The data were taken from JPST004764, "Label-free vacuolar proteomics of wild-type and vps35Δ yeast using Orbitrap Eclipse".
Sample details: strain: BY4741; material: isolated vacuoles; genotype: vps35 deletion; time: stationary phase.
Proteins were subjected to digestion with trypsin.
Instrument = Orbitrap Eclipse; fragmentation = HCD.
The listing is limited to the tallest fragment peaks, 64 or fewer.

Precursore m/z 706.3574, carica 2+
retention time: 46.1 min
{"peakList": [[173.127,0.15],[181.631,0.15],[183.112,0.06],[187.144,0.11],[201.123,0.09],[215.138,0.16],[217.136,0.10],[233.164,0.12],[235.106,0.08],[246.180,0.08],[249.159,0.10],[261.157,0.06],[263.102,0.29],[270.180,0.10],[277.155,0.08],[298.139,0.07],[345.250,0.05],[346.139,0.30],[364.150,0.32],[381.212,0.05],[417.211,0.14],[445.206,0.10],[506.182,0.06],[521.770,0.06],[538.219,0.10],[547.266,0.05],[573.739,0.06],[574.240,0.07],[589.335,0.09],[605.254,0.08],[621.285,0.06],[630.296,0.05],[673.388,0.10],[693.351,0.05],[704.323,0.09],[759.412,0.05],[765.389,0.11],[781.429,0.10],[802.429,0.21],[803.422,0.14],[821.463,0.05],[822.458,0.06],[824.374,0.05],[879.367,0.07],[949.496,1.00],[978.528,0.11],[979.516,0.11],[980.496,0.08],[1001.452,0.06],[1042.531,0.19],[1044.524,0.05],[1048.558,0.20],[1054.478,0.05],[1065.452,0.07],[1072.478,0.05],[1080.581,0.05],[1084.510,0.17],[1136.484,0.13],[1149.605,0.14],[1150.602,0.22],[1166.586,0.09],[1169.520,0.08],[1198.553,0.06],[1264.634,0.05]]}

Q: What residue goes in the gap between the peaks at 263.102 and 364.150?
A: Difference 101.048, in line with threonine (T) (residue mass 101.048).

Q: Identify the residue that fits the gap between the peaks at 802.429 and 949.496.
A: The interval measures 147.067 and matches phenylalanine (F), residue mass 147.068.

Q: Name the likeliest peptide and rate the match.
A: FDTVFENDVVVK
Estimated confidence: almost certain
Other candidates: n/a

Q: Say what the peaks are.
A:
ion	m/z
y2	246.180
y3	345.250
y6	673.388
y7	802.429
y8	949.496
y9	1048.558
y10	1149.605
y11	1264.634
b2	263.102
b3	364.150
b3-H2O	346.139
b4-H2O	445.206
a2	235.106

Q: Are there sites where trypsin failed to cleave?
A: It has none.